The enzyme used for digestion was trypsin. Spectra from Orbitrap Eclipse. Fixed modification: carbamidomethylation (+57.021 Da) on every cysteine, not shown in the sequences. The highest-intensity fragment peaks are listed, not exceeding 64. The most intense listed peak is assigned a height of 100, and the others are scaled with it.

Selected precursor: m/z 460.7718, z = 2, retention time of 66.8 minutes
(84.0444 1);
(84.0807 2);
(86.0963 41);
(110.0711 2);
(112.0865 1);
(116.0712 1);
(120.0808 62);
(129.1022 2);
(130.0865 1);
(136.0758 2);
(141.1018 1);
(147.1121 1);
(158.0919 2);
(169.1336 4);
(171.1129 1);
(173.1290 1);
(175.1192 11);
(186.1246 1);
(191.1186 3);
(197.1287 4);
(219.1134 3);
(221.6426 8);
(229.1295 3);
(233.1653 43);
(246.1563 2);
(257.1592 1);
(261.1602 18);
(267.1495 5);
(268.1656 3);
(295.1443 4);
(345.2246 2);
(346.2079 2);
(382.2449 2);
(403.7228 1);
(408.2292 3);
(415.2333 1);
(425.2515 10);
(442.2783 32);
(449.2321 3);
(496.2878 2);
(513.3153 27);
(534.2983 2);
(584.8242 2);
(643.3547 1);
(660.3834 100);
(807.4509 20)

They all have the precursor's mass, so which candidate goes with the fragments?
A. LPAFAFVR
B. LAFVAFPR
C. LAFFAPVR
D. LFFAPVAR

Option D. Matches among the b and y ions: 2 for A, 2 for B, 4 for C and 11 for D.

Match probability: 99%
Peak identities:
660.3834,y6
120.0808,Imm-F
233.1653,a2
86.0963,Imm-L/I
442.2783,y4
513.3153,y5
807.4509,y7
261.1602,b2
175.1192,y1
425.2515,y4-17
221.6426,y4(2+)
267.1495,internal FF-28
169.1336,internal PV-28
197.1287,internal PV
295.1443,internal FF
268.1656,internal APV
408.2292,b3
229.1295,y2-17
191.1186,internal FA-28
219.1134,internal FA
496.2878,y5-17
345.2246,y3
246.1563,y2
158.0919,y1-17
112.0865,Imm-R-17
643.3547,y6-17
257.1592,y5(2+)
415.2333,internal FAPV
171.1129,internal VA